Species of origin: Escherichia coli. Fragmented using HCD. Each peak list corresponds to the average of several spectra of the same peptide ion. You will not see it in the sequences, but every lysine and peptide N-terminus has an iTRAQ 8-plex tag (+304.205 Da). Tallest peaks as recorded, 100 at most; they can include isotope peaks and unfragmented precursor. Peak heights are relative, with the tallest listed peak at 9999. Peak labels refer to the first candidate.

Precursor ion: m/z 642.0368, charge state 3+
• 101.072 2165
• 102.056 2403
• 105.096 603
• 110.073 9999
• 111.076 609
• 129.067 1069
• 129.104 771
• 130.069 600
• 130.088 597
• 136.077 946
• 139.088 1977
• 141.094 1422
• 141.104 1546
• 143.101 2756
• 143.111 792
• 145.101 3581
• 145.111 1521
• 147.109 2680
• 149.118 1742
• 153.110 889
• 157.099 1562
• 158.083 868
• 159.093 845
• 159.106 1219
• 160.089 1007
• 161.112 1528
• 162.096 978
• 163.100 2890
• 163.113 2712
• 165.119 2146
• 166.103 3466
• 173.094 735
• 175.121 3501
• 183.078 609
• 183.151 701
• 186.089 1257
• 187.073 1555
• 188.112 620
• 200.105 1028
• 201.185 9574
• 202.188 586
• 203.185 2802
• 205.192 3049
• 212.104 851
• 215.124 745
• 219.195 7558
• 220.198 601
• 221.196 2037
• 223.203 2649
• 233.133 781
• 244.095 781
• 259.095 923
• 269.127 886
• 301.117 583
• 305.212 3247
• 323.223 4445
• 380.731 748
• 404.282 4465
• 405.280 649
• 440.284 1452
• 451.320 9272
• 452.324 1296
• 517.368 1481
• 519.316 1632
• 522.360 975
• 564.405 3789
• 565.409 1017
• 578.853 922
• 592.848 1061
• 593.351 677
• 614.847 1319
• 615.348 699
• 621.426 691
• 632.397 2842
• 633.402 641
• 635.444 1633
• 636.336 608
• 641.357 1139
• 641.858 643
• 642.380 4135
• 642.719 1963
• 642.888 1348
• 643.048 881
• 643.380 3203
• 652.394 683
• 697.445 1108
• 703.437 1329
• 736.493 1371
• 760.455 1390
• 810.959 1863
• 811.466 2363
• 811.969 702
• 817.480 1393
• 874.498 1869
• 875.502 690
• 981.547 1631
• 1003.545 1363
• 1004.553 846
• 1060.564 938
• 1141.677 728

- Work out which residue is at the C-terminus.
  Lysine, i.e. K.

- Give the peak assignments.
  imm. Q 101.072
imm. E 102.056
int. AGG 186.089
int. DAG 244.095
int. DAGG 301.117
cleaved tag 305.212
b1 404.282
b1 13C 405.280
y1 451.320
y1 13C 452.324
b2 517.368
y2 564.405
y2 13C 565.409
b3 632.397
b3 13C 633.402
y3 635.444
b4 703.437
y4 736.493
b5 760.455
b6 817.480
b7 874.498
b7 13C 875.502
b8 1003.545
b8 13C 1004.553
b9 1060.564

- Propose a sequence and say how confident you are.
  VLDAGGGEGQTAIK [99%]

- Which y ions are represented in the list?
  y1, y2, y3 and y4.

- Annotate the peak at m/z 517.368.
  The peak at m/z 517.368 belongs to b2, i.e. the first 2 residues (VL), charge 1+.